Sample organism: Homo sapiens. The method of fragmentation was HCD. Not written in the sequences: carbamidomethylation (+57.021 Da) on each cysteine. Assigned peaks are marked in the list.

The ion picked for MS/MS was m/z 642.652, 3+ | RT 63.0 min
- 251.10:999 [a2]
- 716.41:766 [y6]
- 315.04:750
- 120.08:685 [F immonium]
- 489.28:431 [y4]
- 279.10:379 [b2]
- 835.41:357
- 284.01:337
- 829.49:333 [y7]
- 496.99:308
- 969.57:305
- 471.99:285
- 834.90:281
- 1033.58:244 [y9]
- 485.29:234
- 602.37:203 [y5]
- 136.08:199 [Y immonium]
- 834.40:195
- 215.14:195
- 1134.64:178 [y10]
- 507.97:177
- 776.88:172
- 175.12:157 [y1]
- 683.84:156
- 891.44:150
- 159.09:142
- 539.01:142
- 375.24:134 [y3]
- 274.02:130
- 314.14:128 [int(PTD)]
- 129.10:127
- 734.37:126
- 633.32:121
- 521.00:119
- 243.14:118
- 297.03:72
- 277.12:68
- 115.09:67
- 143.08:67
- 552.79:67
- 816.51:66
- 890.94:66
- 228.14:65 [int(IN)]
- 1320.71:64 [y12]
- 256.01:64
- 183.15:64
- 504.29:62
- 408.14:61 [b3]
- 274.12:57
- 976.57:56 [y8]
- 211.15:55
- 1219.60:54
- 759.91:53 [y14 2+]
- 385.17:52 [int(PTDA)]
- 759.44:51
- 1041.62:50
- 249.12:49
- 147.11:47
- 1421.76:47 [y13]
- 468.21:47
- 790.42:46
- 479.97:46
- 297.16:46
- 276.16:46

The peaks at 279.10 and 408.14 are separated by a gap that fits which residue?
The spacing comes out at 129.04. That corresponds to glutamate (E), residue mass 129.04.

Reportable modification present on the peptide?
None.

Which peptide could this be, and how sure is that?
DYEPTDATGFININSLR - 0.99